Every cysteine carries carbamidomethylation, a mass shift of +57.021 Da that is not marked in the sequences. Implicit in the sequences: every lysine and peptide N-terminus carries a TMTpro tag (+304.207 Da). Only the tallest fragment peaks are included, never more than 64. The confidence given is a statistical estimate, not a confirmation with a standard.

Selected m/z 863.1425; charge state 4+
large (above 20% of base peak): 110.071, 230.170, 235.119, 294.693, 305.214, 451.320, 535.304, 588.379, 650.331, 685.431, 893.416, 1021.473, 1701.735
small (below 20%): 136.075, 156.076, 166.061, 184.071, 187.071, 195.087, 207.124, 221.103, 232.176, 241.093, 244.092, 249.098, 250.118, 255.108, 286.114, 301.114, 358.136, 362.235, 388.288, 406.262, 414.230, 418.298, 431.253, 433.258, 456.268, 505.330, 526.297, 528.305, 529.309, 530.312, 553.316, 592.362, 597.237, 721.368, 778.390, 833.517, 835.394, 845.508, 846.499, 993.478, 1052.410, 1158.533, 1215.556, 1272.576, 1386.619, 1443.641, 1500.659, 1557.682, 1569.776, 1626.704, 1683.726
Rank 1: TEN(+0.98)AGDQHGGGGGGGSGAAGGGGGENYDDPHK, near certain
Formula: C127[13C]14H211N41[15N]4O56; Calculated monoisotopic mass: 3448.5397 Da; Mass error: +0.3 ppm; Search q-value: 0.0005; Organism: Mus musculus
Fragment annotation: 451.32 is y1, 588.38 is y2, 294.69 is y2++, 685.43 is y3, 406.26 is b1, 535.30 is b2, 650.33 is b3, 721.37 is b4, 778.39 is b5, 893.42 is b6, 1021.47 is b7, 1158.53 is b8, 1215.56 is b9, 1272.58 is b10, 1386.62 is b12, 1443.64 is b13, 1500.66 is b14, 1557.68 is b15, 1701.74 is b17, 1626.70 is b16-H2O, 1683.73 is b17-H2O, 993.48 is a7, 187.07 is int(N(+0.98)A), 195.09 is int(HG), 207.12 is int(PH-CO), 235.12 is int(PH), 244.09 is int(DQ), 301.11 is int(GDQ), 358.14 is int(GGEN), 110.07 is immonium H, 136.08 is immonium Y, 305.21 is intact tag

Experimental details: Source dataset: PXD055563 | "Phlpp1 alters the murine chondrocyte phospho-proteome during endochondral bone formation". The biological source of the sample is Mus musculus. Experimental condition: material: chondrocytes; extract: total protein (unenriched); fraction: 05. Peptides were produced with trypsin as the protease. Instrument = Orbitrap Fusion Lumos.